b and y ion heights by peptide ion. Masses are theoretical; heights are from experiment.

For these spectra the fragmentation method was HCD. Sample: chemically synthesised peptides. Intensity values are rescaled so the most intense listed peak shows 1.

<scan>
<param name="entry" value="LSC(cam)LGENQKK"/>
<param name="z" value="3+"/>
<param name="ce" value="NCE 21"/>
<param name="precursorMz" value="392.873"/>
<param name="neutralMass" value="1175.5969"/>
<m_z>147.113 201.123 259.158 275.208 323.680 352.190 361.154 403.266 408.732 474.238 488.748 517.309 531.260 532.264 646.352 703.373 816.457</m_z>
<abundance>0.02 0.07 0.01 0.01 0.01 0.04 0.02 0.01 0.07 0.01 0.43 0.02 0.01 1.00 0.01 0.10 0.05</abundance>
<label>"y1+" "b2+" "y4++" "y2+" "y5++" "y6++" "b3+" "y3+" "y7++" "b4+" "y8++" "y4+" "b5+" "y9++" "y5+" "y6+" "y7+"</label>
</scan>

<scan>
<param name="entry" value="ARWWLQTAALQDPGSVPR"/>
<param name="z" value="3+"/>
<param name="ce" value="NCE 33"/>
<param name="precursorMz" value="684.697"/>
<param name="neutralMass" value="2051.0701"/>
<m_z>175.119 228.146 272.172 306.677 364.190 371.240 414.225 421.227 428.220 458.272 471.751 484.762 507.269 515.294 520.280 542.788 599.330 600.304 612.346 713.388 727.373 841.447 855.432 942.494 968.516 1013.532 1039.553 1084.569 1110.590 1197.653 1211.638 1325.711 1440.738</m_z>
<abundance>0.02 0.01 0.10 0.13 0.01 0.02 0.01 0.01 0.02 0.04 0.04 0.03 0.02 0.09 0.01 0.03 0.01 0.06 1.00 0.09 0.15 0.08 0.15 0.04 0.07 0.08 0.07 0.20 0.02 0.05 0.01 0.01 0.03</abundance>
<label>"y1+" "b2+" "y2+" "y6++" "y7++" "y3+" "b3+" "b6++" "y8++" "y4+" "b7++" "y9++" "b8++" "y5+" "y10++" "b9++" "b10++" "b4+" "y6+" "b5+" "y7+" "b6+" "y8+" "b7+" "y9+" "b8+" "y10+" "b9+" "y11+" "b10+" "y12+" "b11+" "b12+"</label>
</scan>

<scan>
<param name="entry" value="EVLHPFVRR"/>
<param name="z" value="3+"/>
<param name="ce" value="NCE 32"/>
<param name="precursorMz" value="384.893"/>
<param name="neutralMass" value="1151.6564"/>
<m_z>175.119 215.648 229.118 289.182 331.220 337.708 406.238 411.729 430.288 462.780 489.780 512.314 577.357 674.410 811.469</m_z>
<abundance>0.22 0.01 0.03 0.04 0.01 1.00 0.20 0.01 0.03 0.12 0.01 0.02 0.05 0.20 0.01</abundance>
<label>"y1+" "y3++" "b2+" "y4++" "y2+" "y5++" "y6++" "b7++" "y3+" "y7++" "b8++" "y8++" "y4+" "y5+" "y6+"</label>
</scan>

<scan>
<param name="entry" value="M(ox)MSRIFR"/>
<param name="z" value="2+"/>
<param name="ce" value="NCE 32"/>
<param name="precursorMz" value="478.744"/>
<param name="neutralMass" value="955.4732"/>
<m_z>175.119 279.083 296.190 318.154 322.187 339.706 405.226 435.271 522.216 635.300 678.405 782.369</m_z>
<abundance>1.00 0.10 0.07 0.04 0.23 0.09 0.25 0.26 0.05 0.06 0.06 0.21</abundance>
<label>"y1+" "b2+" "y4++" "b5++" "y2+" "y5++" "y6++" "y3+" "b4+" "b5+" "y5+" "b6+"</label>
</scan>

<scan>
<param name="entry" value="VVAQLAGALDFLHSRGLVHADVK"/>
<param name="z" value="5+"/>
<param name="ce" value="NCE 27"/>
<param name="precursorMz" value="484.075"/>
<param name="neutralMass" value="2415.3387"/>
<m_z>147.113 199.144 246.181 398.240 493.612 511.324 531.955 541.309 569.649 593.328 609.839 612.336 636.015 639.382 666.381 739.915 797.428 853.970 918.000</m_z>
<abundance>0.15 0.26 0.50 0.35 0.13 0.32 0.32 0.07 0.39 0.18 0.27 1.00 0.33 0.08 0.19 0.25 0.57 0.25 0.12</abundance>
<label>"y1+" "b2+" "y2+" "b4+" "y13+++" "b5+" "y14+++" "y10++" "y15+++" "y16+++" "y11++" "y17+++" "y18+++" "b7+" "y12++" "y13++" "y14++" "y15++" "y17++"</label>
</scan>

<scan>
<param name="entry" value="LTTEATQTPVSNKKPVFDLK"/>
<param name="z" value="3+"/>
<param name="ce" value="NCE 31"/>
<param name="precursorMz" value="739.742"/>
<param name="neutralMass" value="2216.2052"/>
<m_z>147.113 215.139 260.197 316.187 375.224 445.229 487.805 516.266 522.292 544.827 588.343 617.314 621.361 637.877 686.403 718.413 736.927 745.373 800.956 846.508 851.480 886.999 951.520 974.603 979.515 1002.044 1036.057 1052.568 1088.646 1175.678 1274.747 1371.799 1472.847</m_z>
<abundance>0.20 0.74 0.89 0.04 0.14 0.12 0.02 0.09 0.14 0.02 0.09 0.03 0.01 0.03 0.86 0.57 0.64 0.02 0.30 0.14 0.91 1.00 0.48 0.04 0.05 0.87 0.02 0.24 0.04 0.09 0.03 0.36 0.08</abundance>
<label>"y1+" "b2+" "y2+" "b3+" "y3+" "b4+" "y8++" "b5+" "y4+" "y9++" "y10++" "b6+" "y5+" "y11++" "y12++" "y6+" "y13++" "b7+" "y14++" "y7+" "y15++" "y16++" "y17++" "y8+" "b18++" "y18++" "b19++" "y19++" "y9+" "y10+" "y11+" "y12+" "y13+"</label>
</scan>

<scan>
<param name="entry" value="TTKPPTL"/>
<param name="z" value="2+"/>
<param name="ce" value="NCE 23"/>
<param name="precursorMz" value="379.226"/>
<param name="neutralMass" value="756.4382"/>
<m_z>132.102 203.103 214.629 233.150 263.155 313.679 328.703 330.202 331.198 427.255 428.250 525.303 555.350 626.351 656.398</m_z>
<abundance>0.35 0.33 0.01 0.11 0.05 0.06 0.04 0.06 0.02 0.75 0.17 0.03 1.00 0.19 0.39</abundance>
<label>"y1+" "b2+" "b4++" "y2+" "b5++" "b6++" "y6++" "y3+" "b3+" "y4+" "b4+" "b5+" "y5+" "b6+" "y6+"</label>
</scan>

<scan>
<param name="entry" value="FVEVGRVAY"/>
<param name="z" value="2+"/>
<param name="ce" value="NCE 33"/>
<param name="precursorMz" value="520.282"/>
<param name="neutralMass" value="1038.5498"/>
<m_z>182.081 247.144 253.118 332.692 344.692 352.187 376.187 394.227 397.214 475.255 508.288 565.309 664.378 688.378 787.446 793.420 858.483 892.489</m_z>
<abundance>0.05 0.20 0.02 0.01 0.01 0.01 0.06 0.01 0.01 0.01 0.01 0.23 0.32 0.02 0.01 1.00 0.02 0.10</abundance>
<label>"y1+" "b2+" "y2+" "y6++" "b6++" "y3+" "b3+" "b7++" "y7++" "b4+" "y4+" "y5+" "y6+" "b6+" "b7+" "y7+" "b8+" "y8+"</label>
</scan>

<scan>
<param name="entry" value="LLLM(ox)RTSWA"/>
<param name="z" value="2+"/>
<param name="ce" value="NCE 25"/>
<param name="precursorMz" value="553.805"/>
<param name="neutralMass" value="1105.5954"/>
<m_z>227.175 276.134 340.259 363.166 416.241 440.721 464.214 487.295 497.263 509.281 620.315 643.396 744.444 767.350 831.476 880.435 993.519 1017.555</m_z>
<abundance>0.49 0.18 0.07 0.03 0.03 0.42 0.02 0.04 0.15 0.21 0.09 0.04 0.07 0.28 0.37 1.00 0.12 0.03</abundance>
<label>"b2+" "y2+" "b3+" "y3+" "b7++" "y7++" "y4+" "b4+" "y8++" "b8++" "y5+" "b5+" "b6+" "y6+" "b7+" "y7+" "y8+" "b8+"</label>
</scan>

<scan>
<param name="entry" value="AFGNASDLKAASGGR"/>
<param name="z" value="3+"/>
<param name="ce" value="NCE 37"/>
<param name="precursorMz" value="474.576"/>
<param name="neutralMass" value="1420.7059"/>
<m_z>175.119 219.113 232.140 276.134 289.162 323.685 376.194 380.227 437.741 447.231 461.214 481.257 516.775 518.268 573.797 602.307 646.363 675.842 759.447 874.474 961.506 1032.543 1146.586</m_z>
<abundance>0.06 0.15 0.01 0.02 0.07 0.11 0.20 0.09 0.04 0.36 0.01 0.10 0.12 1.00 0.06 0.24 0.47 0.02 0.24 0.18 0.19 0.07 0.01</abundance>
<label>"y1+" "b2+" "y2+" "b3+" "y3+" "y7++" "y4+" "y8++" "y9++" "y5+" "b5+" "y10++" "y11++" "y6+" "y12++" "y13++" "y7+" "y14++" "y8+" "y9+" "y10+" "y11+" "y12+"</label>
</scan>

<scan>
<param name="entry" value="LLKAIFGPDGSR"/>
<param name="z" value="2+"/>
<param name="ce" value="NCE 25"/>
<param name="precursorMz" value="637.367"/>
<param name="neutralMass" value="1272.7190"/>
<m_z>175.119 227.175 319.172 355.270 426.307 524.283 531.252 539.392 580.825 588.274 686.460 735.342 743.481 848.426 919.463 955.561 1047.558 1099.615 1160.642</m_z>
<abundance>0.03 0.10 0.14 0.10 0.34 1.00 0.13 0.30 0.15 0.49 0.21 0.76 0.07 0.45 0.62 0.07 0.18 0.01 0.01</abundance>
<label>"y1+" "b2+" "y3+" "b3+" "b4+" "y10++" "y5+" "b5+" "y11++" "y6+" "b6+" "y7+" "b7+" "y8+" "y9+" "b9+" "y10+" "b11+" "y11+"</label>
</scan>

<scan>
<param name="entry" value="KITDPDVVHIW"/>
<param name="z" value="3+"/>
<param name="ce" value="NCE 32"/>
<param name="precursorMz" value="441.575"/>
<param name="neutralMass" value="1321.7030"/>
<m_z>205.097 242.186 318.181 343.234 455.240 458.261 554.309 555.314 653.377 670.341 769.409</m_z>
<abundance>0.18 0.10 0.14 0.11 0.30 1.00 0.20 0.11 0.08 0.46 0.05</abundance>
<label>"y1+" "b2+" "y2+" "b3+" "y3+" "b4+" "y4+" "b5+" "y5+" "b6+" "b7+"</label>
</scan>